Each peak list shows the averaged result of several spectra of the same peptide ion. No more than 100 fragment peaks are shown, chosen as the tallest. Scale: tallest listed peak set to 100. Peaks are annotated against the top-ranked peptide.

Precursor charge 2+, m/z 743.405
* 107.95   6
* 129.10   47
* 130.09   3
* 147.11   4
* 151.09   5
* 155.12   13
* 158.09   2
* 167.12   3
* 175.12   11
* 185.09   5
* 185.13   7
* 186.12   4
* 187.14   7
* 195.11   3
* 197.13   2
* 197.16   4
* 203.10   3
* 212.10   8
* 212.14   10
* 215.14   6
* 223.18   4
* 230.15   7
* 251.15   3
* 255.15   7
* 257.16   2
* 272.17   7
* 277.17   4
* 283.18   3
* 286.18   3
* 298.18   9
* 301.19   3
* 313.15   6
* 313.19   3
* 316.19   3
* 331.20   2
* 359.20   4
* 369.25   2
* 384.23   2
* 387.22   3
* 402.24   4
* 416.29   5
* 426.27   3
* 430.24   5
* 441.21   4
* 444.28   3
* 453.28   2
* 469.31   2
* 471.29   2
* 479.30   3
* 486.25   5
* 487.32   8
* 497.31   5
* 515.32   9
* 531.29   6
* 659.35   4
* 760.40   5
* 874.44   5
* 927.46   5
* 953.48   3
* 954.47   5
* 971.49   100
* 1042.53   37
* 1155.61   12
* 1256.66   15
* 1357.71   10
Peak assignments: 175.12 [y1 +R]; 272.17 [y2 +P]; 359.20 [y3 +S]; 430.24 [y4 +A]; 531.29 [y5 +T]; 659.35 [y6 +Q]; 760.40 [y7 +T]; 874.44 [y8 +N]; 971.49 [y9 +P]; 486.25 [y9++]; 1042.53 [y10 +A]; 1155.61 [y11 +L]; 1256.66 [y12 +T]; 1357.71 [y13 +T]; 230.15 [b2 +KT]; 331.20 [b3 +T]; 444.28 [b4 +L]; 515.32 [b5 +A]; 158.09 [y1-NH3]; 255.15 [y2-NH3]; 953.48 [y9-H2O]; 954.47 [y9-NH3]; 212.14 [b2-H2O]; 313.19 [b3-H2O]; 426.27 [b4-H2O]; 497.31 [b5-H2O]; 416.29 [a4]; 487.32 [a5]; 185.09 [SP internal]; 185.13 [LA internal]; 187.14 [TL-CO internal]; 197.13 [TL-H2O internal]; 203.10 [TT internal]; 212.10 [PN internal]; 215.14 [TL internal]; 286.18 [TLA internal]; 298.18 [TTL-H2O internal]; 313.15 [PNT internal]; 316.19 [TTL internal]; 387.22 [TTLA internal]; 441.21 [PNTQ internal]
Candidates, best first:
- KTTLAPNTQTASPR: very strong, 99%
Monoisotopic mass: 1484.7947 Da; Matched intensity: 73%; Bond coverage: 13 of 13; Source protein: Lactose operon repressor (lacI, P03023); Protein's organism: Escherichia coli; Residues whose order the peaks leave open: none

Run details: Species of origin: Escherichia coli. The method of fragmentation was HCD.